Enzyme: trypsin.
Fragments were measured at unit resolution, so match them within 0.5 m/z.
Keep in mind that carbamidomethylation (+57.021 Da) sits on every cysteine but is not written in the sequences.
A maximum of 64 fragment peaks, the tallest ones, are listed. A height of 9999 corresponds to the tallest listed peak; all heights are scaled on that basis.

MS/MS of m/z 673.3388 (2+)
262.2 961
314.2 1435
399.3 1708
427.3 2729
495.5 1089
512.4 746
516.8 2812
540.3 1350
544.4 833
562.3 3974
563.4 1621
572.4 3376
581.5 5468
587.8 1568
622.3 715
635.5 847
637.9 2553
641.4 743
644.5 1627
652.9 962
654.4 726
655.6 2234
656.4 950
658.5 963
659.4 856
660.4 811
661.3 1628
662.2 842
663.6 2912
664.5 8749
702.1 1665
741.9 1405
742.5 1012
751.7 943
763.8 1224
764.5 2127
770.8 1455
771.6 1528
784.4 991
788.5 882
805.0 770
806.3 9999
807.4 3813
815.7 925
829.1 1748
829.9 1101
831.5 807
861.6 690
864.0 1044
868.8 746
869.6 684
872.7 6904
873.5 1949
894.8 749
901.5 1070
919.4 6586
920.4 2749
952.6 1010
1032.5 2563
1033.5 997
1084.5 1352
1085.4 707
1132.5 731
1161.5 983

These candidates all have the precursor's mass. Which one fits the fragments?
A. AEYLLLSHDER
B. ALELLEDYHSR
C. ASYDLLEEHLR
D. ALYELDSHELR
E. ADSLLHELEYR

ALELLEDYHSR (B).

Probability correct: 99%
Labelled peaks: 262.2 y2 | 562.3 y4 | 806.3 y6 | 919.4 y7 | 1032.5 y8 | 516.8 y8^2 | 1161.5 y9 | 581.5 y9^2 | 637.9 y10^2 | 314.2 b3 | 427.3 b4 | 540.3 b5 | 784.4 b7 | 1084.5 b9 | 572.4 y9-18^2 | 512.4 a5 | 641.4 a6 | 399.3 y3 or a4 | 664.5 parent-18^2 | 563.4 y4 13C | 807.4 y6 13C | 920.4 y7 13C | 1033.5 y8 13C | 1085.4 b9 13C